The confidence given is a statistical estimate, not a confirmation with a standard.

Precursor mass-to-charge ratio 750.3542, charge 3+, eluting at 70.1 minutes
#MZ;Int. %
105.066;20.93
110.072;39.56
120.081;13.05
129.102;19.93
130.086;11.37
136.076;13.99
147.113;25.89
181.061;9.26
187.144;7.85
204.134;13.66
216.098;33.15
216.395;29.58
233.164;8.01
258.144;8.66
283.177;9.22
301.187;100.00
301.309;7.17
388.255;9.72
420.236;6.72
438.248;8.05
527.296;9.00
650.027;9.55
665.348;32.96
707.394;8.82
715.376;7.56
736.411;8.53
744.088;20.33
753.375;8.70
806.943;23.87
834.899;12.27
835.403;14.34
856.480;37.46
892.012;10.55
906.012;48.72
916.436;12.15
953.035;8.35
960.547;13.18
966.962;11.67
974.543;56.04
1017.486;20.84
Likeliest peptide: SQTTYYAQCYRHMLDLQK
Posterior probability: 90%
Monoisotopic mass: 2248.0405 Da
Precursor error: +0.1 ppm
Bonds covered: 7 of 17
From protein: Endophilin-B2 (Sh3glb2, Q8R3V5)
Measured neutral mass: 2248.041 Da
Order not fixed by the main ion series: S1-Q2, A7-D15, L16-Q17
Explained peaks:
110.072  immonium H
216.098  b(2)
147.113  y(1)
1017.486  y(16)²⁺
129.102  y(1)-H2O
835.403  y(13)²⁺ 13C
136.076  immonium Y
834.899  y(13)²⁺
916.436  y(14)²⁺
966.962  y(15)²⁺
130.086  y(1)-NH3
388.255  y(3)
753.375  y(12)²⁺
258.144  y(2)-NH3

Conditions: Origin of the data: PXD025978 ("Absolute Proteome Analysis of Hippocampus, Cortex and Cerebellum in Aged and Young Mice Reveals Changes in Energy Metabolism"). Material from Mus musculus was analysed. The sample: strain: C57BL/10J; extract: SDS lysate, MED FASP LysC and trypsin digest. Proteins were subjected to digestion with trypsin. Peptides were fragmented with HCD and the spectra were recorded on Q Exactive HF.